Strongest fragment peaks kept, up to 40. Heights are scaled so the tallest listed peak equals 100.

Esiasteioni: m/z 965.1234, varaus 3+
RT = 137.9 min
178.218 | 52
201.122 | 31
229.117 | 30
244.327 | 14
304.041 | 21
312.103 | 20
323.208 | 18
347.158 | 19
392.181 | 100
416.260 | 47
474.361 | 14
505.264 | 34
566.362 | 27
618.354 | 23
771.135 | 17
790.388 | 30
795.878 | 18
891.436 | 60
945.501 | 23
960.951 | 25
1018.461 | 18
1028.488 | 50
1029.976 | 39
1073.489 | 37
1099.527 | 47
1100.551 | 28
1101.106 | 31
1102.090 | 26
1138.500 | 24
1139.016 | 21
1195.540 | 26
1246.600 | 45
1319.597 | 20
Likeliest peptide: DLYILMSHTSGSAAEAFAHTMQDLQR [0.90]
Calculated mass: 2892.3535 Da
Precursor error: -1.8 ppm
Share of listed intensity explained: 53%
Protein: Retinol-binding protein 3 (RBP3, P10745)
Measured neutral mass: 2892.348 Da
Matched peaks: 201.122 is a2; 229.117 is b2; 392.181 is b3; 416.260 is y3; 505.264 is b4; 618.354 is b5; 790.388 is y6; 891.436 is y7; 960.951 is y18(2+); 1028.488 is y8; 1099.527 is y9; 1138.500 is y21(2+); 1246.600 is y10

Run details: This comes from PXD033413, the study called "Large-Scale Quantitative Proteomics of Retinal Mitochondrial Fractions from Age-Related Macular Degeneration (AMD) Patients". This one is from Homo sapiens. Label-free quantitative proteomics of organelle (mitochondria)-enriched fractions of retinal pigment epithelium from human donor eyes, comparing donors without AMD (Minnesota Grading System stage 1) with donors with early AMD (stage 2). The aim is to find dysregulation of the RPE mitochondrial proteome during the transition from healthy aging to early AMD. Conditions of this sample: material: retinal pigment epithelium, organelle-enriched fraction; clinical group: early AMD (Minnesota Grading System stage 2). Protease: trypsin. Recorded on Orbitrap Fusion Lumos.